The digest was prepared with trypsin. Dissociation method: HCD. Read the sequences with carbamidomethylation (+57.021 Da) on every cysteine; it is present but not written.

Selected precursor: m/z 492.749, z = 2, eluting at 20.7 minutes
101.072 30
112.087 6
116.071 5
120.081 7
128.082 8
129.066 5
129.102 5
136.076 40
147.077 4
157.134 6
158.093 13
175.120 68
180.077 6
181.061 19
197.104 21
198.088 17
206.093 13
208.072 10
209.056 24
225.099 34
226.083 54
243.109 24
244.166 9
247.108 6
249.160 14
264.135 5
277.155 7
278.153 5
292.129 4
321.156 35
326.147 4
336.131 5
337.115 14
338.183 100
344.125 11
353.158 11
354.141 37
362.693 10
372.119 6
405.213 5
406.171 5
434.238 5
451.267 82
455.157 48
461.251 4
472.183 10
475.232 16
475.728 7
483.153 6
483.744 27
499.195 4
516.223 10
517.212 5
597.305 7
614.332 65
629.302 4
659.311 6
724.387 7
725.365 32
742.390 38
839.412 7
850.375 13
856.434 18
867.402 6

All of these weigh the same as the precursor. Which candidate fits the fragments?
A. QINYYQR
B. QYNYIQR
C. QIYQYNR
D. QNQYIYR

It is D, QNQYIYR. Matched fragment ions of the b and y series: 3 for A, 4 for B, 3 for C and 7 for D.

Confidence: confident
Peak annotations: 175.12 y1; 338.18 y2; 451.27 y3; 614.33 y4; 742.39 y5; 856.43 y6; 243.11 b2; 158.09 y1-NH3; 321.16 y2-NH3; 434.24 y3-NH3; 597.31 y4-NH3; 725.37 y5-NH3; 839.41 y6-NH3; 225.10 b2-H2O; 226.08 b2-NH3; 353.16 b3-H2O; 354.14 b3-NH3; 516.22 b4-H2O; 629.30 b5-H2O; 101.07 a1; 483.74 precursor-H2O++; 249.16 internal-YI-CO; 264.14 internal-QY-CO; 277.16 internal-YI; 292.13 internal-QY; 405.21 internal-QYI; 406.17 internal-NQY; 112.09 imm. R-NH3; 136.08 imm. Y